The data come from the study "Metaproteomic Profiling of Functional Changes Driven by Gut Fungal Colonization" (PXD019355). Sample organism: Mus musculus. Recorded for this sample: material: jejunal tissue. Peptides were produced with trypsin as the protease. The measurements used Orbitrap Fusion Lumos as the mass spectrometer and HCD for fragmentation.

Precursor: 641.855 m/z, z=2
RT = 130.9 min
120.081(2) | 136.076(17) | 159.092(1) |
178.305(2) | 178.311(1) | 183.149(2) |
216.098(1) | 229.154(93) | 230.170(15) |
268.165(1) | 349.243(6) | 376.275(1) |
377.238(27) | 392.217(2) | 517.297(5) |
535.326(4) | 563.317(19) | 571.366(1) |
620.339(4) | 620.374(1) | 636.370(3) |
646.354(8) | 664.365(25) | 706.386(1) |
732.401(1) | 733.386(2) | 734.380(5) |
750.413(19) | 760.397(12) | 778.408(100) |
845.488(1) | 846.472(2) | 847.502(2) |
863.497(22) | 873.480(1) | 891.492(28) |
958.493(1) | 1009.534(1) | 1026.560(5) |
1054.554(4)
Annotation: 229.154 y2, 392.217 y3, 377.238 b1, 563.317 b2, 664.365 b3, 778.408 b4, 891.492 b5, 1054.554 b6, 646.354 b3-H2O, 760.397 b4-H2O, 873.480 b5-H2O, 349.243 a1, 535.326 a2, 636.370 a3, 750.413 a4, 863.497 a5, 1026.560 a6, 216.098 int. TN, 120.081 imm. F, 136.076 imm. Y, 159.092 imm. W, 230.170 intact tag
Best hit: [TMT6plex]-FWTNLYPL
Probability correct: 0.99
Close rivals: none
Mods: a TMT 6/10/11-plex tag on the N-terminus
Elemental formula: C62[13C]4H92N11[15N]O14
Matched intensity: 92%
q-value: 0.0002
Source protein: Angiotensin-converting enzyme 2 (Ace2, Q8R0I0)
Location: 274-281
Order not shown by the fragments: P7-L8